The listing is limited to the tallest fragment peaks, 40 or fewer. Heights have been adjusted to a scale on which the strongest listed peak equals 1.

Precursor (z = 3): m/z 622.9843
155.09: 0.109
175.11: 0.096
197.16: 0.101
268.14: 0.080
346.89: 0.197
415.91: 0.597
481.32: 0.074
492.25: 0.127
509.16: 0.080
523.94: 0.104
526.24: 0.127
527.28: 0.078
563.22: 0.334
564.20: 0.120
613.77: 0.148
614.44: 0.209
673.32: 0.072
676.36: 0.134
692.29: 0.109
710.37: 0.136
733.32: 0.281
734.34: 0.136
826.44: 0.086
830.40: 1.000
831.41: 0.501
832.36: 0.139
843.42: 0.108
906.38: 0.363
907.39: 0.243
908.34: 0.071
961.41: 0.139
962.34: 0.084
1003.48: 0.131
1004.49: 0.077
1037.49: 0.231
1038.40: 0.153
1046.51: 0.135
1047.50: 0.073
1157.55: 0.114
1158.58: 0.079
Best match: KDPANPSPVMPGIATSER
Conf.: confident
Also possible: -
Molecular formula: C79H131N23O27S
Precursor mass error: +0.3 ppm
Matched intensity: 75%
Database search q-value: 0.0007
From protein: Ubiquitin carboxyl-terminal hydrolase 54 (USP54, Q70EL1)
Taxon: Homo sapiens
Measured neutral mass: 1865.931 Da
Annotation:
155.09: 0.109 <n/a>
175.11: 0.096 <y1>
197.16: 0.101 <n/a>
268.14: 0.080 <n/a>
346.89: 0.197 <n/a>
415.91: 0.597 <y8++>
481.32: 0.074 <y9++>
492.25: 0.127 <y4>
509.16: 0.080 <b5-NH3>
523.94: 0.104 <n/a>
526.24: 0.127 <b5>
527.28: 0.078 <n/a>
563.22: 0.334 <y5>
564.20: 0.120 <y5 isotope>
613.77: 0.148 <y12-H2O++>
614.44: 0.209 <n/a>
673.32: 0.072 <n/a>
676.36: 0.134 <y6>
692.29: 0.109 <b7-H2O>
710.37: 0.136 <b7>
733.32: 0.281 <y7>
734.34: 0.136 <y7 isotope>
826.44: 0.086 <n/a>
830.40: 1.000 <y8>
831.41: 0.501 <y8 isotope>
832.36: 0.139 <n/a>
843.42: 0.108 <n/a>
906.38: 0.363 <b9>
907.39: 0.243 <b9 isotope>
908.34: 0.071 <n/a>
961.41: 0.139 <y9>
962.34: 0.084 <y9 isotope>
1003.48: 0.131 <n/a>
1004.49: 0.077 <n/a>
1037.49: 0.231 <b10>
1038.40: 0.153 <b10 isotope>
1046.51: 0.135 <n/a>
1047.50: 0.073 <n/a>
1157.55: 0.114 <y11>
1158.58: 0.079 <y11 isotope>

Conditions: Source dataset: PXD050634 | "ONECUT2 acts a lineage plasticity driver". Species sampled: Homo sapiens. Protease: trypsin. Measurements were performed with Orbitrap Fusion Lumos as the instrument. Fragment tolerance: 0.5 m/z.